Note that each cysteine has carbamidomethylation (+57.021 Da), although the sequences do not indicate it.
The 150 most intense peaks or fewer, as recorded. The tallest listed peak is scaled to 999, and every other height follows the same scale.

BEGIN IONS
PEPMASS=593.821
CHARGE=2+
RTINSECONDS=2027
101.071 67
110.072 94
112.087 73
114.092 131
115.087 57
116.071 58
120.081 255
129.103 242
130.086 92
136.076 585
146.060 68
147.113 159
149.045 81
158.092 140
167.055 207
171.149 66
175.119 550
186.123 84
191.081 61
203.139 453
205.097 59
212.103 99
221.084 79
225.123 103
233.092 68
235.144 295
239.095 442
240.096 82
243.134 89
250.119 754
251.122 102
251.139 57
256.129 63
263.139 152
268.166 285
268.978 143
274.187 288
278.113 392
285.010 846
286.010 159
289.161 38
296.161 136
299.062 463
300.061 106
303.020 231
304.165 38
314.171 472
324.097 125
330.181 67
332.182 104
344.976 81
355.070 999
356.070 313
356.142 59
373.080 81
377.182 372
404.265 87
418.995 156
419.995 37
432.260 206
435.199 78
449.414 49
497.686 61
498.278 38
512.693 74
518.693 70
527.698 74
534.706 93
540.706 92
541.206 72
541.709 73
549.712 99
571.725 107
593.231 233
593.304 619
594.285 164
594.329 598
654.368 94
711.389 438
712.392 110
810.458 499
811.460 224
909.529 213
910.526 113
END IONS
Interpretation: NYVVGGVVSHR 0.99
Mods: none | Theoretical neutral mass: 1185.6255 Da | Explained intensity: 29% | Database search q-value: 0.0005 | Protein match: Fibulin-1 (FBLN1, A0A3Q2GXX5) | Protein positions: 681-691 | Organism: Equus caballus | Observed mass: 1185.627 Da | Order not shown by the fragments: N1-Y2, G6-V7, V8-H10
Fragment assignments: immonium H at 110.072 | immonium R-NH3 at 112.087 | immonium Y at 136.076 | y1-NH3+ at 158.092 | y1+ at 175.119 | a2+ at 250.119 | a2+ isotope at 251.122 | b2+ at 278.113 | b3+ at 377.182 | y4+ at 498.278 | y6+ at 654.368 | y7+ at 711.389 | y7+ isotope at 712.392 | y8+ at 810.458 | y8+ isotope at 811.460 | y9+ at 909.529 | y9+ isotope at 910.526

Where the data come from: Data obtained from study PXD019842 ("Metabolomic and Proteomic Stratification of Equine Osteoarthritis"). The sample was prepared from Equus caballus. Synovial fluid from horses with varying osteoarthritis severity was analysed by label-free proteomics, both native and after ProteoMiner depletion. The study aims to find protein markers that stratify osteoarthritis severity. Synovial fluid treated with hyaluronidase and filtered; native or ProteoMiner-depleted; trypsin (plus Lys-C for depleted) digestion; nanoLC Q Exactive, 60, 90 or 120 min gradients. Sample conditions: material: synovial fluid; extract: ProteoMiner depleted. Proteins were digested with trypsin. Spectrometer: Q Exactive.